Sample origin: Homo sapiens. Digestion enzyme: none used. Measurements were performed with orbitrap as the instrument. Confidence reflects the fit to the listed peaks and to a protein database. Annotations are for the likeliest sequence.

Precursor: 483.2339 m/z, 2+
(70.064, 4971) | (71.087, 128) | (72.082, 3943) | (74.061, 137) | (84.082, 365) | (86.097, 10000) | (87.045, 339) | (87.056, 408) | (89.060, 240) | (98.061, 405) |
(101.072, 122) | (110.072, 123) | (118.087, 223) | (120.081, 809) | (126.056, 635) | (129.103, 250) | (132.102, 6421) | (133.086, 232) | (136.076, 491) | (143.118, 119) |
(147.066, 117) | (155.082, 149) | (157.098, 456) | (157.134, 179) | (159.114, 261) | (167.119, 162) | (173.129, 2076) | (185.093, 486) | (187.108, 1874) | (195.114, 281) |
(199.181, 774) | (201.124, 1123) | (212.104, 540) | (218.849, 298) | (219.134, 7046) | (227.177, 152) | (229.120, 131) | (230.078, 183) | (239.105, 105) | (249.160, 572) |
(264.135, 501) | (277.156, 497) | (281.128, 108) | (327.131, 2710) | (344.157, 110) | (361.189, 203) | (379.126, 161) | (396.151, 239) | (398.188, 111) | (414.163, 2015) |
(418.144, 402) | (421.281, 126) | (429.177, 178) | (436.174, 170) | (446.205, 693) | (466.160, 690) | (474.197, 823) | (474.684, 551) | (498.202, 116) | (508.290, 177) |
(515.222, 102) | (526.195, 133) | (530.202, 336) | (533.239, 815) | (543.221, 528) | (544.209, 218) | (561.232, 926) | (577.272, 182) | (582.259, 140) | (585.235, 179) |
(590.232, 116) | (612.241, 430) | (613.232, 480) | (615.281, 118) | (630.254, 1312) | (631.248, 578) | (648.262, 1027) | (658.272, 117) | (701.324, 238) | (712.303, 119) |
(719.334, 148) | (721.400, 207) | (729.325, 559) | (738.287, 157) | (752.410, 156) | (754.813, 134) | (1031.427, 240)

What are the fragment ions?
132.102	y(1) +L
219.134	y(2) +S
185.093	b(2) +SP
414.163	b(4) +ND
561.232	b(5) +F
648.262	b(6) +S
201.124	y(2)-H2O
281.128	b(3)-H2O
396.151	b(4)-H2O
543.221	b(5)-H2O
544.209	b(5)-NH3
630.254	b(6)-H2O
729.325	b(7)-H2O
157.098	a(2)
533.239	a(5)
159.114	internal SV-CO
187.108	internal SV
212.104	internal PN
230.078	internal ND
327.131	internal PND
474.197	internal PNDF
70.064	imm. P
72.082	imm. V
86.097	imm. L/I
87.056	imm. N
120.081	imm. F

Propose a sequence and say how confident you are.
SPNDFSVSL [0.99]